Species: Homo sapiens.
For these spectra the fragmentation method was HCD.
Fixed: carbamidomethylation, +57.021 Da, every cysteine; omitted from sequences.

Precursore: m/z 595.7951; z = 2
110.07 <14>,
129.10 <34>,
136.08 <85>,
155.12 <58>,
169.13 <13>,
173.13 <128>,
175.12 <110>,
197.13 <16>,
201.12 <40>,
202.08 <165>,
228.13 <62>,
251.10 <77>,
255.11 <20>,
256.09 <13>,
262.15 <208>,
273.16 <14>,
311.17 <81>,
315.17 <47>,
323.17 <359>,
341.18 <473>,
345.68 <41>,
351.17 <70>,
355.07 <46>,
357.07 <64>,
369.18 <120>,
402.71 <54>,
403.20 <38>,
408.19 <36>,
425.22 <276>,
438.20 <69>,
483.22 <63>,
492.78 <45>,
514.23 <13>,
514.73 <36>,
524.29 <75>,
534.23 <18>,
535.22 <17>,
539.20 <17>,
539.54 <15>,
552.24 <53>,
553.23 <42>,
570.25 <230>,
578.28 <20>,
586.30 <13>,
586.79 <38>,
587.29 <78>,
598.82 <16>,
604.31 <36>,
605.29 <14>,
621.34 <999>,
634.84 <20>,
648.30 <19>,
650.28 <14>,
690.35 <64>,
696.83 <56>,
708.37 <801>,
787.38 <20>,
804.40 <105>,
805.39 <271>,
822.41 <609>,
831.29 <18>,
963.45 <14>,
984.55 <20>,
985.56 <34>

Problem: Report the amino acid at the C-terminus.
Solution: Residue: arginine (R).

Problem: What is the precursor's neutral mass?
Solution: Computed: 1189.576 Da. Method: (m/z − 1.00728) × 2.

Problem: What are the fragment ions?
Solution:
y1 +R 175.12
y2 +S 262.15
y3 +Y 425.22
y4 +V 524.29
y5 +P 621.34
y5(2+) 311.17
y6 +S 708.37
y7 +N 822.41
b3 +[Gln->pyro-Glu]-QGS 256.09
b4 +I 369.18
b5 +N 483.22
b6 +S 570.25
y3-17 408.19
y5-17 604.31
y6-18(2+) 345.68
y7-18 804.40
y7-17 805.39
y7-18(2+) 402.71
y7-17(2+) 403.20
b4-18 351.17
b6-18 552.24
b7-17 650.28
a4 341.18
precursor-18(2+) 586.79
int PV-28 169.13
int SI-28 173.13
int PV 197.13
int SI 201.12
int NS 202.08
int IN 228.13
int YS 251.10
int SIN 315.17
immonium Y 136.08

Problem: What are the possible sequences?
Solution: [Gln->pyro-Glu]-QGSINSPVYSR
Certainty: 99%

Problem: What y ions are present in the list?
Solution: y1, y2, y3, y4, y5, y6 and y7.

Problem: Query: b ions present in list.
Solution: b3, b4, b5 and b6.

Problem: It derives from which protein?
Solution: Actin-binding LIM protein 1 (ABLIM1, O14639), residues 453 to 463.